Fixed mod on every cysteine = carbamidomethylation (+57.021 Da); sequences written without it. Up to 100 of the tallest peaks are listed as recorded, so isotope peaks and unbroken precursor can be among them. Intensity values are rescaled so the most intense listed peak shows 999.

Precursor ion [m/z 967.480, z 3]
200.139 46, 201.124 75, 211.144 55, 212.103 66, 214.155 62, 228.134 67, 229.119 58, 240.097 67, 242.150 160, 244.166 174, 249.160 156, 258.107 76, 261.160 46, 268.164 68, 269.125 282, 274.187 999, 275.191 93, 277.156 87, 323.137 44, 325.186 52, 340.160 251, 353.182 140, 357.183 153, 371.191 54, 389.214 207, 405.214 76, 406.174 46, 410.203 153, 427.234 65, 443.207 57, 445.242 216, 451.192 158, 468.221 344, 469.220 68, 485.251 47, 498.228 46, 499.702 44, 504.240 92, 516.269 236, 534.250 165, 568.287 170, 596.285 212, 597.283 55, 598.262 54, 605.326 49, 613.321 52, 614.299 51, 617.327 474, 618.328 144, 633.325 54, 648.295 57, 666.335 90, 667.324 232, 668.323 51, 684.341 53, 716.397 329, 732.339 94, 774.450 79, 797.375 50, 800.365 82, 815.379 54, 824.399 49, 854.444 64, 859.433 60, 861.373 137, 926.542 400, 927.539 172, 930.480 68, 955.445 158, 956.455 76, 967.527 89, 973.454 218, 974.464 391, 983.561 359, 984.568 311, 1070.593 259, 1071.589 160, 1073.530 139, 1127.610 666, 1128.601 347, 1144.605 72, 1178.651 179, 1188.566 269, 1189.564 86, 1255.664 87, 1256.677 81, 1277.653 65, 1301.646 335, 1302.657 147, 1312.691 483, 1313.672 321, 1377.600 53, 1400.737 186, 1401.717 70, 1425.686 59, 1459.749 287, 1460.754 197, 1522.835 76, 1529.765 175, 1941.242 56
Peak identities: 274.19 -> y2 +VR | 389.21 -> y3 +D | 504.24 -> y4 +D | 617.33 -> y5 +L | 716.40 -> y6 +V | 926.54 -> y8 +PI | 983.56 -> y9 +G | 1070.59 -> y10 +S | 1127.61 -> y11 +G | 1255.66 -> y12 +Q | 1312.69 -> y13 +G | 1459.75 -> y14 +F | 268.16 -> internal GPI | 269.13 -> internal PGN | 340.16 -> internal APGN | 275.19 -> y2 isotope | 618.33 -> y5 isotope | 927.54 -> y8 isotope | 984.57 -> y9 isotope | 1071.59 -> y10 isotope | 1256.68 -> y12 isotope | 1460.75 -> y14 isotope
Putative peptide: [Acetyl]-LGCGWATSAPGNARFGQGSGPIVLDDVR (90%)
Modifications: acetylation on the N-terminus; Molecular formula: C125H194N38O40S; Theoretical neutral mass: 2899.4035 Da; Cleavages seen: 12 of 27; Neutral mass: 2899.418 Da; Residues whose order the peaks leave open: L1-R14, P21-I22, V27-R28

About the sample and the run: In terms of species, the sample is from Homo sapiens. Frag. method: HCD.